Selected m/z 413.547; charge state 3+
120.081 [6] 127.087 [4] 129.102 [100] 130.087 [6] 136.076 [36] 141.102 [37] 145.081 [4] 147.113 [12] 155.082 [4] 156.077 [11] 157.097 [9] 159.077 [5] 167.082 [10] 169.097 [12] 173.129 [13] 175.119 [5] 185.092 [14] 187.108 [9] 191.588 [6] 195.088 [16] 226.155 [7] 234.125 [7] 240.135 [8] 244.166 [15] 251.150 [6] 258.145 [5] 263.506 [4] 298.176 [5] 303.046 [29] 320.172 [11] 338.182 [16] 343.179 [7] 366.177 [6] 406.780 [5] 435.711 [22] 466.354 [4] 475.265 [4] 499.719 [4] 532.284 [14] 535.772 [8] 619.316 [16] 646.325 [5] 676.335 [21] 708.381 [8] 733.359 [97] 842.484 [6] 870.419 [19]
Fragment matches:
  475.265 y5
  532.284 y6
  619.316 y7
  676.335 y8
  733.359 y9
  870.419 y10
  435.711 y10²⁺
  535.772 y12²⁺
  169.097 b2
  187.108 y2-H2O
  141.102 a2
  298.176 internal-PSI
  320.172 internal-SIH-H2O
  338.182 internal-SIH
Match: APSIHGGSGGRGVS (very high)
Mods: none; Elemental formula: C50H83N19O18; Bonds covered: 7 of 13; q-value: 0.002; Taxon: Homo sapiens; Measured neutral mass: 1237.619 Da; Specificity: one end was not made by the enzyme; Residues the ladder does not order: A1-P2, S3-I4, G10-S14

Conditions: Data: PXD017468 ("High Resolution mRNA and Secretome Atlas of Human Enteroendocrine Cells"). This sample is of Homo sapiens origin. Sample details: material: organoid conditioned medium; treatment: forskolin; dose: 10 µM; time: 24 h secretion after 5 days differentiation; extract: 10 kDa filtrate, endogenous peptides. The protein sample was treated with trypsin for digestion. The instrument was Q Exactive HF, and the fragmentation method was HCD.